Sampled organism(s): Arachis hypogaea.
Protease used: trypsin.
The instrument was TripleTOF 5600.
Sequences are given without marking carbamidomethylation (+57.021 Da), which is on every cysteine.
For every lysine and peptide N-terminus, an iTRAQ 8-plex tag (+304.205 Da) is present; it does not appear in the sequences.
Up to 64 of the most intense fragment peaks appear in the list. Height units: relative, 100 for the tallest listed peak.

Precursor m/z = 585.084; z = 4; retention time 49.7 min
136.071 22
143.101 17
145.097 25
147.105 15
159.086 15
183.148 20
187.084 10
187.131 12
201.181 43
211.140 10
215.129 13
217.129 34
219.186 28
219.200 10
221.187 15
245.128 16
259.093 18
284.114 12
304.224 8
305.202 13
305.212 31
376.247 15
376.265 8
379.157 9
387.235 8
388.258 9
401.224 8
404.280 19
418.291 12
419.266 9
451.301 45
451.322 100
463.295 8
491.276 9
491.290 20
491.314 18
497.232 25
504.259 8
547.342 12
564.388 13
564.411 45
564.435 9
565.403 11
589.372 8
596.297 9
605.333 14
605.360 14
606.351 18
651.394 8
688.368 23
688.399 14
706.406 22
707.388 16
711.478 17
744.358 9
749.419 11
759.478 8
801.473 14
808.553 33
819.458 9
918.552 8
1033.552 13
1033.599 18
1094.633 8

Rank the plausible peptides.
{"WNTIVDPLNGDPFIK": "very strong"}

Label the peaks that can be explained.
451.322 is y1; 463.295 is a1; 491.290 is b1; 564.411 is y2; 605.333 is b2; 688.368 is b3-H2O; 711.478 is y3; 801.473 is b4-H2O; 819.458 is b4; 918.552 is b5; 1033.552 is b6; 1094.633 is y7